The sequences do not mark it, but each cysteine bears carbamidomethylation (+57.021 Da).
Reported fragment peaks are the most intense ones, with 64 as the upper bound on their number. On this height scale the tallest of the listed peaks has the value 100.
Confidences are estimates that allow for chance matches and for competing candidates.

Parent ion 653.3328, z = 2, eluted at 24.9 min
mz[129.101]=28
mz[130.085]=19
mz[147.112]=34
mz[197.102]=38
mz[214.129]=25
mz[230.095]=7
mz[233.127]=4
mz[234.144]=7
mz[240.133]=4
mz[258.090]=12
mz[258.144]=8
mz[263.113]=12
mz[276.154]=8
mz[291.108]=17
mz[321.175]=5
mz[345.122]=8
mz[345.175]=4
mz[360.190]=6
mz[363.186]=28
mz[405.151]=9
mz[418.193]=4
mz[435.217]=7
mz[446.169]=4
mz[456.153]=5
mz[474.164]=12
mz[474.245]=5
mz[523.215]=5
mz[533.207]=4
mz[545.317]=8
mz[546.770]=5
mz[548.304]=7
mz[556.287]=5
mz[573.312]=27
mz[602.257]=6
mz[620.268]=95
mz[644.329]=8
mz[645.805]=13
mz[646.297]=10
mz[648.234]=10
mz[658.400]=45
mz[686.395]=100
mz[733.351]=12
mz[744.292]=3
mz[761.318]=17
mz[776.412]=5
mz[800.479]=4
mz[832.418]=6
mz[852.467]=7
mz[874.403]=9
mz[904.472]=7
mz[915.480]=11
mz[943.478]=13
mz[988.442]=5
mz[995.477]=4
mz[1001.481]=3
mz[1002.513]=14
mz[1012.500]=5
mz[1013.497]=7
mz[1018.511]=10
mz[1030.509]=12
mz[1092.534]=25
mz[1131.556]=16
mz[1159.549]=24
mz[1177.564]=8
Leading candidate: GRPYVIPCSEK
Match confidence: 99%
Lower-ranked matches: none
Molecular formula: C57H92N16O17S | Mass error: -2.8 ppm | Bond coverage: 9 of 10 | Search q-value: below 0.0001 | Order not shown by the fragments: G1-R2
Peak identities: 129.101 [y(1)-H2O+]; 130.085 [y(1)-NH3+]; 147.112 [y(1)+]; 197.102 [b(2)-NH3+]; 214.129 [b(2)+]; 230.095 [internal PC-CO]; 258.090 [internal PC]; 258.144 [y(2)-H2O+]; 276.154 [y(2)+]; 345.122 [internal PCS]; 345.175 [y(3)-H2O+]; 360.190 [internal PYV]; 363.186 [y(3)+]; 474.164 [internal PCSE]; 474.245 [b(4)+]; 523.215 [y(4)+]; 545.317 [a(5)+]; 546.770 [y(9)++]; 556.287 [b(5)-NH3+]; 573.312 [b(5)+]; 602.257 [y(5)-H2O+]; 620.268 [y(5)+]; 644.329 [precursor-H2O++]; 658.400 [a(6)+]; 686.395 [b(6)+]; 733.351 [y(6)+]; 832.418 [y(7)+]; 915.480 [a(8)+]; 943.478 [b(8)+]; 995.477 [y(8)+]; 1002.513 [a(9)+]; 1012.500 [b(9)-H2O+]; 1030.509 [b(9)+]; 1092.534 [y(9)+]; 1131.556 [a(10)+]; 1159.549 [b(10)+]

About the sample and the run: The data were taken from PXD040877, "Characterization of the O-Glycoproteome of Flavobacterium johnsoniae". Species sampled: Flavobacterium johnsoniae UW101. The sample: strain: UW101; extract: SDS-PAGE gel bands, trypsin digest. Peptides were generated by digestion with trypsin. Spectra from Orbitrap Fusion Lumos.